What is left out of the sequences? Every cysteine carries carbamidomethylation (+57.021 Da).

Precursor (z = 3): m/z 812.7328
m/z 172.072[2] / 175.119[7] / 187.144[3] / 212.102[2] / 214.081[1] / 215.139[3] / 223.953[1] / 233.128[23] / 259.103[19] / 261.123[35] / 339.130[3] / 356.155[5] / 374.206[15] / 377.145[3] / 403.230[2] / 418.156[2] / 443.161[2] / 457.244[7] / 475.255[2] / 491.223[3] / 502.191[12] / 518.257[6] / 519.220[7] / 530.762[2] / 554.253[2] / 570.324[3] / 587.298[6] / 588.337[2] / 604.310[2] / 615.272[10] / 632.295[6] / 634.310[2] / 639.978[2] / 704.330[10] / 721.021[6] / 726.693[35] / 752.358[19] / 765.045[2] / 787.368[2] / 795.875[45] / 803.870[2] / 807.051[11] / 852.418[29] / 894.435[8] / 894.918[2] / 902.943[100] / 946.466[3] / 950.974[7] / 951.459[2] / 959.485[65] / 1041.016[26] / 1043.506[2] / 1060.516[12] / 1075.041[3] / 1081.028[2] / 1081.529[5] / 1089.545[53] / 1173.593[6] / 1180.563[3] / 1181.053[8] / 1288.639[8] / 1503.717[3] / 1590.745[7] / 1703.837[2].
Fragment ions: y15++ at 902.943; y16++ at 959.485; y18++ at 1089.545; y13++ at 795.875; int. PY at 261.123; y18+++ at 726.693; y14++ at 852.418; y17++ at 1041.016; int. PY-CO at 233.128; b3 at 259.103; y12++ at 752.358; int. PYI at 374.206; b5-NH3 at 502.191; y8 at 1060.516; precursor-NH3+++ at 807.051; b6-NH3 at 615.272; y5 at 704.330; y15-NH3++ at 894.435; y10 at 1288.639; y1 at 175.119; y13 at 1590.745; b5 at 519.220; b17-H2O++ at 950.974; b6 at 632.295; y4 at 518.257; y9++ at 587.298; y9 at 1173.593; b4 at 356.155; y18-NH3++ isotope at 1081.529; int. IT-CO at 187.144; y7 at 946.466; y12 at 1503.717; int. IT at 215.139; a5 at 491.223; b4-NH3 at 339.130; int. PYIT at 475.255; y13-NH3++ at 787.368; y3 at 403.230; y14 at 1703.837; int. SSQD at 418.156; y18-NH3++ at 1081.028; b17-NH3++ at 951.459; a6 at 604.310; int. GN at 172.072; int. PYITL at 588.337; y8++ at 530.762; int. NP at 212.102
Candidate sequences:
- SGNPYITLSSQDINNKWDT[Formyl]VR (confidence 90%)
Modified residues: formylation on T19
Formula: C105H162N30O37
Theoretical neutral mass: 2435.1717 Da
Explained intensity: 93%
Cleavages seen: 15 of 20
From protein: Alpha-actinin-3 (Actn3, O88990)
Precursor neutral mass: 2435.177 Da
Order taken from the database: S1-N3, S10-Q11, N15-K16, T19-V20

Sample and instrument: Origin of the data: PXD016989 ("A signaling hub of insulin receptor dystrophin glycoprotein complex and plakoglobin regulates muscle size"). Sampled organism(s): Mus musculus. Sample details: extract: anion exchange (Resource Q) protein complex fraction, SDS-PAGE lane in-gel digest. The digest was prepared with trypsin. Acquisition details: instrument Q Exactive, fragmentation HCD.